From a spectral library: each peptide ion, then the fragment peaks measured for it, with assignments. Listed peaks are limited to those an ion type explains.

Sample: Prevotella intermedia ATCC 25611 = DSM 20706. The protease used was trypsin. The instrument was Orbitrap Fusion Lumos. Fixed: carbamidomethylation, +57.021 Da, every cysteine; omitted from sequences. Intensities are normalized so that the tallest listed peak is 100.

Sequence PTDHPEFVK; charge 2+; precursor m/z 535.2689
84.081,15.8[immonium K-NH3] 110.072,16.3[immonium H] 120.081,8.6[immonium F] 129.103,41.7[y1-H2O]
130.087,46.0[y1-NH3] 147.114,75.4[y1] 171.114,32.6[a2] 181.098,3.8[b2-H2O]
199.109,19.6[b2] 225.100,8.1[int. DH-CO] 227.105,8.9[int. PE] 235.121,5.8[int. HP]
246.183,17.6[y2] 253.095,9.4[int. DH] 296.127,12.5[b3-H2O] 314.138,21.5[b3]
336.133,4.2[int. TDH-H2O] 339.151,23.7[b6 2+] 354.144,9.1[int. TDH] 374.174,26.6[int. PEF]
378.709,13.7[y6 2+] 393.253,18.5[y3] 412.686,27.0[b7 2+] 423.203,32.7[a4]
433.187,4.9[b4-H2O] 436.223,7.5[y7 2+] 451.198,42.1[b4] 473.244,14.4[int. PEFV]
477.742,7.3[y8-H2O 2+] 479.193,4.7[int. DHPE] 486.747,28.9[y8 2+] 522.297,8.5[y4]
526.269,13.4[parent-H2O 2+] 619.351,100.0[y5] 677.295,22.9[b6] 738.400,11.9[y6-H2O]
756.411,30.8[y6] 796.369,18.6[a7] 806.354,7.4[b7-H2O] 824.365,49.9[b7]
871.439,35.7[y7] 895.438,11.0[a8] 905.424,4.3[b8-H2O] 923.434,29.2[b8]
954.475,3.9[y8-H2O] 972.487,42.0[y8]
Probability: 99%

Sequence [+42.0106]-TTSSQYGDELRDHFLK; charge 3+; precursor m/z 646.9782
116.071,16.3[a1] 120.081,5.4[immonium F] 129.102,6.9[y1-H2O] 130.086,5.6[y1-NH3]
147.113,8.8[y1] 216.098,4.3[int. SQ] 217.119,23.0[a2] 227.103,22.3[b2-H2O]
245.114,11.5[b2] 260.197,10.1[y2] 285.135,2.6[int. HF] 303.130,3.5[int. SSQ]
314.135,4.5[b3-H2O] 407.266,8.1[y3] 464.773,2.7[y7 2+] 529.294,5.7[y8 2+]
544.326,13.3[y4] 615.319,13.6[y10 2+] 687.841,3.4[y11-H2O 2+] 688.339,3.8[y11-NH3 2+]
696.851,30.7[y11 2+] 751.874,5.5[y12-H2O 2+] 752.369,14.7[y12-NH3 2+] 760.878,15.9[y12 2+]
795.389,5.2[y13-H2O 2+] 804.396,35.5[y13 2+] 838.907,14.1[y14-H2O 2+] 839.406,17.0[y14-NH3 2+]
847.912,100.0[y14 2+] 889.431,3.3[y15-H2O 2+] 889.931,4.1[y15-H2O 2+ iso1] 898.435,16.6[y15 2+]
928.537,3.0[y7] 1057.581,5.6[y8] 1229.629,11.0[y10] 1392.692,7.1[y11]
Probability: 85%

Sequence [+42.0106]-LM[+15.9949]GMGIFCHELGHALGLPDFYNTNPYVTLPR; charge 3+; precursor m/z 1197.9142
110.071,11.2[immonium H] 128.107,13.6[a1] 175.119,7.3[y1] 193.133,9.5[y3 2+]
213.087,12.1[int. PD] 272.172,15.7[y2] 285.127,8.4[b2-H2O] 303.137,7.2[b2]
342.148,10.9[b3-H2O] 360.158,21.5[b3] 486.304,18.6[y4] 491.197,7.7[b4]
548.221,11.1[b5] 585.372,7.3[y5] 771.341,18.4[b13 2+] 797.853,9.5[b14-H2O 2+]
806.857,23.5[b14 2+] 845.489,63.1[y7] 863.400,8.6[b15 2+] 891.909,15.8[b16 2+]
892.411,21.2[b16 2+ iso1] 959.528,19.3[y8] 1060.577,29.5[y9] 1157.593,5.8[y10-NH3]
1174.621,28.0[y10] 1235.613,7.2[y22-NH3 2+] 1283.594,8.3[b11-CH4SO] 1337.685,23.5[y11]
1338.684,23.9[y11 iso1] 1404.608,11.0[b12] 1484.753,27.7[y12] 1599.784,9.0[y13]
1645.307,6.5[y29 2+] 1679.805,9.0[y14-NH3] 1696.830,100.0[y14] 1866.937,14.2[y16]
1867.935,21.2[y16 iso1]
Probability: 90%

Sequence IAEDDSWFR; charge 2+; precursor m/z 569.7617
86.096,56.2[immonium L/I] 102.055,2.7[immonium E] 120.081,2.8[immonium F] 157.134,52.0[a2]
159.092,3.2[immonium W] 173.092,5.4[int. AE-CO] 175.119,11.6[y1] 185.129,44.4[b2]
201.087,7.9[int. AE] 227.067,1.8[int. ED-H2O] 245.077,1.1[int. ED] 274.119,1.1[int. SW]
286.177,1.0[a3] 305.161,3.6[y2-NH3] 314.172,2.1[b3] 316.115,2.2[int. AED]
322.188,11.9[y2] 429.199,1.4[b4] 431.142,1.1[int. AEDD] 491.241,2.0[y3-NH3]
508.268,9.3[y3] 595.300,34.7[y4] 692.317,1.1[y5-H2O] 710.327,29.1[y5]
807.344,1.4[y6-H2O] 808.334,1.5[y6-NH3] 825.354,46.5[y6] 936.386,12.8[y7-H2O]
954.396,100.0[y7] 1007.424,3.5[y8-H2O] 1025.434,95.5[y8]
Probability: 99%

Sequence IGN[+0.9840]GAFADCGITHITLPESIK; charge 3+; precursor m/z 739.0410
110.071,8.4[immonium H] 120.081,18.2[immonium F] 129.102,15.5[y1-H2O] 130.086,7.2[y1-NH3]
143.118,10.5[a2] 145.061,11.5[int. GN[+0.9840]-CO] 147.113,22.1[y1] 171.113,20.1[b2]
173.056,18.0[int. GN[+0.9840]] 191.118,8.7[int. AF-CO] 219.113,7.7[int. AF] 227.103,7.4[int. PE]
230.077,7.3[int. GN[+0.9840]G] 244.093,19.3[int. N[+0.9840]GA] 260.197,8.2[y2] 296.125,12.4[int. PES-H2O]
301.115,19.6[int. GN[+0.9840]GA] 314.135,11.2[int. PES] 347.229,23.6[y3] 519.304,8.9[y9 2+]
569.828,6.5[y10 2+] 573.325,100.0[y5] 686.409,14.9[y6] 734.896,34.6[y13 2+]
787.457,48.5[y7] 792.409,41.5[y14 2+] 827.928,66.1[y15 2+] 900.541,28.7[y8]
901.461,55.8[y16 2+] 936.979,14.2[y17 2+] 965.490,24.1[y18 2+] 1023.003,14.0[y19 2+]
1037.599,26.0[y9] 1042.510,6.9[y20-H2O 2+] 1043.009,10.5[y20-NH3 2+] 1051.515,48.8[y20 2+]
1138.647,36.7[y10] 1308.752,12.8[y12] 1315.576,6.2[b13] 1468.781,10.9[y13]
1529.701,15.5[b15] 1583.804,11.2[y14]
Probability: 99%